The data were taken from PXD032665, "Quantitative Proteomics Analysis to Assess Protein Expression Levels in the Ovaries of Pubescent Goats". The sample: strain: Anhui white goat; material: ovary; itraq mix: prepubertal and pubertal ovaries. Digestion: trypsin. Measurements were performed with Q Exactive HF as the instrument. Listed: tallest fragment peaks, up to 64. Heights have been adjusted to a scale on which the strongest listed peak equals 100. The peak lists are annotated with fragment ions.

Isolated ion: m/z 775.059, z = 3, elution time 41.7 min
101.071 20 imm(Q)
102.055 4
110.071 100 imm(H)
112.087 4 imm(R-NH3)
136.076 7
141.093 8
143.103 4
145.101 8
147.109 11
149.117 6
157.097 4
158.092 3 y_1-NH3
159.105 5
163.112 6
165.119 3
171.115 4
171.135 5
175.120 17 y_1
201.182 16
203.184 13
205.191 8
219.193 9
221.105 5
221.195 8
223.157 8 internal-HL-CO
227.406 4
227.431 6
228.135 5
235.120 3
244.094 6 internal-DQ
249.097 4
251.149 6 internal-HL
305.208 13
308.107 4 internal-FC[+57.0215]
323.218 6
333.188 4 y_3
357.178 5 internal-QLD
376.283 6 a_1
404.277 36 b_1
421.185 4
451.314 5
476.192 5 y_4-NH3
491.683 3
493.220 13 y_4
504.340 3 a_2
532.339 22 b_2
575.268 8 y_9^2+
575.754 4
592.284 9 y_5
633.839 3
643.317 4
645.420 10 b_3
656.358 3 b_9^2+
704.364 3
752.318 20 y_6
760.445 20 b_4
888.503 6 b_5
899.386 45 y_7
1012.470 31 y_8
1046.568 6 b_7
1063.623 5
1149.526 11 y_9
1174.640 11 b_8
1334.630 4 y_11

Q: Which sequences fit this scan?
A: [+304.2054]-VQLDQTGQHLFC[+57.0215]VC[+57.0215]GTR
Match confidence: 99%

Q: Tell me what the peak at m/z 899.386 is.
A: What appears at m/z 899.386 is y_7, namely the last 7 residues (FCVCGTR), charge 1+.

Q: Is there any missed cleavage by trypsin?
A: None.

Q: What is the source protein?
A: Transducin beta-like protein 3 (TBL3, A0A452DVP0), residues 43 to 59 (not unique: other genes encoding it, 1).

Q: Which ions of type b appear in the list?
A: b1, b2, b3, b4, b5, b7, b8 and b9.